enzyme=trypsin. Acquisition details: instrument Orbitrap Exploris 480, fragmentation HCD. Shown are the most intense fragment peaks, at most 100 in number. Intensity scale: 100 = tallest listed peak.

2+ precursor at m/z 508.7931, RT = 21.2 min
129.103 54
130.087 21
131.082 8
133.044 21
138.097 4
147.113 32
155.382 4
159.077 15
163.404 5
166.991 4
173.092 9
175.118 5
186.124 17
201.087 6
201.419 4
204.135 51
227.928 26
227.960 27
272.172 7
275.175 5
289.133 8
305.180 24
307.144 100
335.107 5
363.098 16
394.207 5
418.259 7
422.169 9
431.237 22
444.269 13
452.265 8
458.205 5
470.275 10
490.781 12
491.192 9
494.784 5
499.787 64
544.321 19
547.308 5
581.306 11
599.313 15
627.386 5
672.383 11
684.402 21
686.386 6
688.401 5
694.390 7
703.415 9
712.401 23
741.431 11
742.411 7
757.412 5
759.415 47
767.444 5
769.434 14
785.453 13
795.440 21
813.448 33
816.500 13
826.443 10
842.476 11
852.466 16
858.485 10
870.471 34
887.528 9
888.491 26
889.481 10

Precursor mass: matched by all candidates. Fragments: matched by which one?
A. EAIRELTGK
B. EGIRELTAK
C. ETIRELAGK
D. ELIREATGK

Chosen: A (EAIRELTGK).

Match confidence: very high, 99%
Fragment assignments:
p-H2O 2+: 499.787
y1-H2O: 129.103
y2: 204.135
b8: 870.471
b7: 813.448
y1: 147.113
y3: 305.180
b6: 712.401
b7-H2O: 795.440
y1-NH3: 130.087
a6: 684.402
y2-H2O: 186.124
b8-H2O: 852.466
b5: 599.313
y8 2+: 444.269
a7: 785.453
y7: 816.500
a8: 842.476
b5-H2O: 581.306
b4: 470.275
y8: 887.528
a2: 173.092
y6: 703.415
b4-H2O: 452.265
b6-H2O: 694.390
y4: 418.259
b2: 201.087
y6-NH3: 686.386
y5: 547.308
Likely co-fragmented peptide: SAVSQLGQAR [z=2] - b2 159.077, y1 175.118, y4 431.237, y5 544.321, y6 672.383, y7 759.415, y8 858.485